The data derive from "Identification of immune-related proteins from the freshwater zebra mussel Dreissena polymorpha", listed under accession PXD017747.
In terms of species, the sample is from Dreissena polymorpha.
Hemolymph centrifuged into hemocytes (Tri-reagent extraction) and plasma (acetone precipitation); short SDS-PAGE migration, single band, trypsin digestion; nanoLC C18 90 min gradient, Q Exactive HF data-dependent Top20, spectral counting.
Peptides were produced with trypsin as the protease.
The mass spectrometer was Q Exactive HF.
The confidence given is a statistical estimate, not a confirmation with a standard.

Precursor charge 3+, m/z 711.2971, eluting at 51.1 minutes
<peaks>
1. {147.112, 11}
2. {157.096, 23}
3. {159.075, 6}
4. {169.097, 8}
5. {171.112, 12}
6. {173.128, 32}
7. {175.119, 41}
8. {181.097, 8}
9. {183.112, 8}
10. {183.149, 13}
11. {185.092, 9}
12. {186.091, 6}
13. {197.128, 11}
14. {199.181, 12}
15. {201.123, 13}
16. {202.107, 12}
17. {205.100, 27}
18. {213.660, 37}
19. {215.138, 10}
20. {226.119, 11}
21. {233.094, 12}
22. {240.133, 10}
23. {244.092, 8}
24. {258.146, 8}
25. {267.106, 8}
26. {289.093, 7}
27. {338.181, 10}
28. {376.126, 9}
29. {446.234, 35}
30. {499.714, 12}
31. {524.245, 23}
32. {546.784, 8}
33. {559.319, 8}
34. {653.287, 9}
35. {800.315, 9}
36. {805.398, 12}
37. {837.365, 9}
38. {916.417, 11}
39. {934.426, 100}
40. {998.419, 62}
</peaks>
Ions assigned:
175.119 → y1
338.181 → y2
524.245 → y4
653.287 → y5
800.315 → y6
998.419 → y8
499.714 → y8^2+
233.094 → b2
837.365 → y7-CH4SO
934.426 → y8-CH4SO
205.100 → a2
376.126 → int. SC[+57.0215]Q
Best match: TMTYSC[+57.0215]QYVPTM[+15.9949]EGEYR
Match probability: 0.90
Bond coverage: 7 of 16
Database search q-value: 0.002
From protein: Uncharacterized protein (DPMN_118122, A0A9D4JN80)
Residues: 112-128
Organism: Dreissena polymorpha
Measured neutral mass: 2130.869 Da
Order taken from the database: T1-M2, T3-V9, P10-T11, G14-E15